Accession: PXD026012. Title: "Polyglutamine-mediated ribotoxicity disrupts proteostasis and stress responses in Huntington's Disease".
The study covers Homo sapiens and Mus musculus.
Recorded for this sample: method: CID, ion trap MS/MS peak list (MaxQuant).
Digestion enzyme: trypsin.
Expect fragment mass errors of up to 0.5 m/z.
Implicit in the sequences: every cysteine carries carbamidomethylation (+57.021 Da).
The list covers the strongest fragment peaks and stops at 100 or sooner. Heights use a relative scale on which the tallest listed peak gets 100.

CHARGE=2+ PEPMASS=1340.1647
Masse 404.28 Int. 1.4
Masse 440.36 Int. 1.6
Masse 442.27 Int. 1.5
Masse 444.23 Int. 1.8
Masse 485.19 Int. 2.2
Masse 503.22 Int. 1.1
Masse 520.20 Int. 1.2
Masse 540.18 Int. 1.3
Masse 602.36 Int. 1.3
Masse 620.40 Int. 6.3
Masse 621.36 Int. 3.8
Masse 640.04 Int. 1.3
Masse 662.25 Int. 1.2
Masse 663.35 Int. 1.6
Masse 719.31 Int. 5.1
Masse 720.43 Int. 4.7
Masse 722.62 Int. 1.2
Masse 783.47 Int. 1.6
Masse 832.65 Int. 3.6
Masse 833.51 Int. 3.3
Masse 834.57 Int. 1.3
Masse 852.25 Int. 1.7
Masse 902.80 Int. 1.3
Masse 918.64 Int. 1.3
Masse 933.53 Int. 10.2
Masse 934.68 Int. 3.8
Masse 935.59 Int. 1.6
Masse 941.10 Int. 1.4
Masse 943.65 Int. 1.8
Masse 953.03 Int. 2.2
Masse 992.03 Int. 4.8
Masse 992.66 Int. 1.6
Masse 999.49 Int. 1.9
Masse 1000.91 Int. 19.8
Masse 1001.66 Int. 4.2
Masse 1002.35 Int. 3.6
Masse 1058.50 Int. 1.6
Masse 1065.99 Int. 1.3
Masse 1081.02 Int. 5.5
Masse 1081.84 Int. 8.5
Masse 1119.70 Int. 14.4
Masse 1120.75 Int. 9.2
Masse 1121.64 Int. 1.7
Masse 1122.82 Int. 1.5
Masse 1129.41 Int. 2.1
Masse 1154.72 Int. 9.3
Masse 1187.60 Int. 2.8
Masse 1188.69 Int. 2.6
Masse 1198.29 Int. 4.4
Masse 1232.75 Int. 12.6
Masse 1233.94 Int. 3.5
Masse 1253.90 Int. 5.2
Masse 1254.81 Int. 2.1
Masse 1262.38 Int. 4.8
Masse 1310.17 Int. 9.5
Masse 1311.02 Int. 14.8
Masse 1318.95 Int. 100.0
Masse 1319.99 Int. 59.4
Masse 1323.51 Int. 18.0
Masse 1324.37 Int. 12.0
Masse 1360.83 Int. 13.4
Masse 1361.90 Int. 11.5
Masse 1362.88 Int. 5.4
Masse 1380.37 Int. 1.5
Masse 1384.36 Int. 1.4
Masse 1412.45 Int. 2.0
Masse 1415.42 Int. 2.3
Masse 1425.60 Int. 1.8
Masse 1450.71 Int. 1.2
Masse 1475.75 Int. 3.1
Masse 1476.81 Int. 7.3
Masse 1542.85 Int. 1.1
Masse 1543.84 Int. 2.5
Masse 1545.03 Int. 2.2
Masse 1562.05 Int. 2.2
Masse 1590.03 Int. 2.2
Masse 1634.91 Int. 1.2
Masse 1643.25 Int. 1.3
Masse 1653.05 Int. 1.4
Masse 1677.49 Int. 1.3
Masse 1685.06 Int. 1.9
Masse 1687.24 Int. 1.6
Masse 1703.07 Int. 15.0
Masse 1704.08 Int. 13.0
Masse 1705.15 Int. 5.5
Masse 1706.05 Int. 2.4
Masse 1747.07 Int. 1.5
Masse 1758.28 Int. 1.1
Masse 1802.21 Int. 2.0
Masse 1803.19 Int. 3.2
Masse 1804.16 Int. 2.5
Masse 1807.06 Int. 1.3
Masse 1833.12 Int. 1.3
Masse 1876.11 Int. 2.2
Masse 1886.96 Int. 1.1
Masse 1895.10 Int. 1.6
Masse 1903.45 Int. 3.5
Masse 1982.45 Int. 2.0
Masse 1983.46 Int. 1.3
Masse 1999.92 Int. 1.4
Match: [Carbamyl]-NQSFCPTVNLDKLWTLVSEQTR
Match confidence: highly likely, 85%
Runners-up: none close
Modified residues: carbamylation on the N-terminus
Formula: C116H183N33O38S
Precursor neutral mass: 2678.315 Da
Residues whose order the peaks leave open: N1-C5, P6-T7, N9-L10, S18-E19, Q20-R22
Labelled peaks: [(1000.91, "y17 2+"), (1703.07, "y14"), (1119.70, "y9"), (1360.83, "y11"), (1704.08, "y14 M+1"), (1232.75, "y10"), (1361.90, "y11 M+1"), (933.53, "y8"), (1120.75, "y9 M+1"), (620.40, "y5"), (719.31, "y6"), (934.68, "y8 M+1"), (832.65, "y7"), (1233.94, "y10 M+1"), (1475.75, "y12"), (1187.60, "b10-NH3"), (1188.69, "b10-NH3 M+1"), (1543.84, "b13-NH3"), (1545.03, "b13-NH3 M+1"), (1802.21, "y15"), (404.28, "y3")]